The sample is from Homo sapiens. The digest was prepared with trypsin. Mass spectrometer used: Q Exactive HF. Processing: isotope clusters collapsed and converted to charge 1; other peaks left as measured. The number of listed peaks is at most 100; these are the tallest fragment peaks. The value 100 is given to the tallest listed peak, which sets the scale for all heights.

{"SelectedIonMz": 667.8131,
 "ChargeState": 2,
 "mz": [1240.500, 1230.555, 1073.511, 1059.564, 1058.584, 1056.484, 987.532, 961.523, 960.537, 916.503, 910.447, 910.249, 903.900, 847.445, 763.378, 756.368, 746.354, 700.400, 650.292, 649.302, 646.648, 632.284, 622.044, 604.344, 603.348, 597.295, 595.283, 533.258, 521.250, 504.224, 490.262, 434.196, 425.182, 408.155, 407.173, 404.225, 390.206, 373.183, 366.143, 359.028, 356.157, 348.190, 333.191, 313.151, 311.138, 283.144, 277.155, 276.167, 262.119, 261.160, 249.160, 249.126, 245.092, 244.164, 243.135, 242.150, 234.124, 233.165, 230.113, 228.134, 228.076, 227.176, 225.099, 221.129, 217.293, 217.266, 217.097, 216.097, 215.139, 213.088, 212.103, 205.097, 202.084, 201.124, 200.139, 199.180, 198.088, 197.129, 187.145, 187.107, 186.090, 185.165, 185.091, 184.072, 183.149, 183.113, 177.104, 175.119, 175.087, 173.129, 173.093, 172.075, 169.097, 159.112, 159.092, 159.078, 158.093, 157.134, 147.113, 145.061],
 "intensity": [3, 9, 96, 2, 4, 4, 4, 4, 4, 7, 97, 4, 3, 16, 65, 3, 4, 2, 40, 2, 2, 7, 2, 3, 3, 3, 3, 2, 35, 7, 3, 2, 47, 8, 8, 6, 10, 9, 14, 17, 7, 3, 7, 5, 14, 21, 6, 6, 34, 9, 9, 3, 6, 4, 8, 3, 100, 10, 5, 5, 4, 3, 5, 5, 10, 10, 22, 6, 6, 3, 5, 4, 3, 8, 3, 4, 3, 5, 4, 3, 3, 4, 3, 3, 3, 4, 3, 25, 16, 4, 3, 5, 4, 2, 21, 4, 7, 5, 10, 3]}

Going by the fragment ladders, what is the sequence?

With a charge of 2+, the precursor at m/z 667.8131 amounts to 1333.612 Da as a neutral molecule.

y ions, from the C-terminus, starting at water plus a proton (19.018):
y1 175.119: +156.101 = R
y2 276.167: +101.048 = T
y3 390.206: +114.039 = N
y4 521.250: +131.044 = M
y5 650.292: +129.042 = E
y6 763.378: +113.086 = L/I
y7 910.447: +147.069 = F
y8 1073.511: +163.064 = Y
Intact peptide (MH+) less the final y ion: 261.11 = tentatively F + N, order unknown

Starting from a proton (1.007), the b series reads from the N-terminus:
b2 262.119: +261.112 = tentatively F + N, order unknown
b3 425.182: +163.063 = Y

So far the sequence reads {261.112}YFLEMNTR, with masses in place of the unread parts. Each L may be isoleucine.

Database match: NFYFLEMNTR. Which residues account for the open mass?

The gap of 261.112 is NF, calculated 261.111.
Whole peptide: calculated 1333.613 Da, measured 1333.612.

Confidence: 99%
Peak labels:
175.119,y1
276.167,y2
390.206,y3
521.250,y4
650.292,y5
763.378,y6
910.447,y7
1073.511,y8
262.119,b2
425.182,b3
158.093,y1-NH3
373.183,y3-NH3
504.224,y4-NH3
632.284,y5-H2O
746.354,y6-NH3
1056.484,y8-NH3
245.092,b2-NH3
407.173,b3-H2O
408.155,b3-NH3
234.124,a2
198.088,NT-H2O internal
215.139,LE-CO internal
216.097,NT internal
233.165,FL-CO internal
243.135,LE internal
261.160,FL internal
283.144,FY-CO internal
311.138,FY internal